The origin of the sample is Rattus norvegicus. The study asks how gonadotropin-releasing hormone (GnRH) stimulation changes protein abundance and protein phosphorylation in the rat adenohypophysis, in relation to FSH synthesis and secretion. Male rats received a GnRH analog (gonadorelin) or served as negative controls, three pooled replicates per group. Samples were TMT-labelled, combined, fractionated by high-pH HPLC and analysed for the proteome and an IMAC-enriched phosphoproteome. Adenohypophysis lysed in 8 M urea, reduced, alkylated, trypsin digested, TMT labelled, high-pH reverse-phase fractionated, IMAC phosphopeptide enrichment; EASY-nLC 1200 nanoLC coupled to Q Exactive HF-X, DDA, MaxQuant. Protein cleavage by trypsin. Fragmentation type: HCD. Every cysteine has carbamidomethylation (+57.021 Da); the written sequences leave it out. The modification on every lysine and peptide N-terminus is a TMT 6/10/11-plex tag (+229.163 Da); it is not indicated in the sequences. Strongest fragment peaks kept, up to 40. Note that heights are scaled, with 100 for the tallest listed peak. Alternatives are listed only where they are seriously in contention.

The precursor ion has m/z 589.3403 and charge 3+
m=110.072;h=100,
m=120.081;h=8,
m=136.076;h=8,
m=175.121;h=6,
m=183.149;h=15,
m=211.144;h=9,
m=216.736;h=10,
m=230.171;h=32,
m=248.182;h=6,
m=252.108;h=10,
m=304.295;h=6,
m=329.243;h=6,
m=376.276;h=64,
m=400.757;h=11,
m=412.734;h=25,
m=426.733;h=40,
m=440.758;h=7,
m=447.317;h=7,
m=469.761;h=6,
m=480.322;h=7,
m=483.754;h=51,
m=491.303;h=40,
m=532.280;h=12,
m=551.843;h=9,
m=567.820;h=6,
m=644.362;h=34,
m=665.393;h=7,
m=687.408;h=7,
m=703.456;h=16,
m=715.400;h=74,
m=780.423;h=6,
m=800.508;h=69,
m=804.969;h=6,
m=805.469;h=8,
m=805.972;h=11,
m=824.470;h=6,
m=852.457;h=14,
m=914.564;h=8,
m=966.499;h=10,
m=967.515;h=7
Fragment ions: y_1 (376.276) | y_2 (491.303) | y_4 (703.456) | y_5 (800.508) | y_5^2+ (400.757) | b_1 (329.243) | b_3 (644.362) | b_4 (715.400) | b_5 (852.457) | b_5^2+ (426.733) | b_6 (966.499) | b_6^2+ (483.754) | b_7^2+ (532.280) | a_4 (687.408) | int PL-28 (183.149) | int PL (211.144) | int HN (252.108) | imm(H) (110.072) | whole tag (230.171)
Putative peptide: VWEAHNPLVDK [confident, 99%]
Modifications: only the fixed ones
Molecular formula: C76[13C]8H130N18[15N]2O21
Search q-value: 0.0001
Species: Rattus norvegicus
Precursor neutral mass: 1764.999 Da
Stretches of unproven order: W2-E3, L8-V9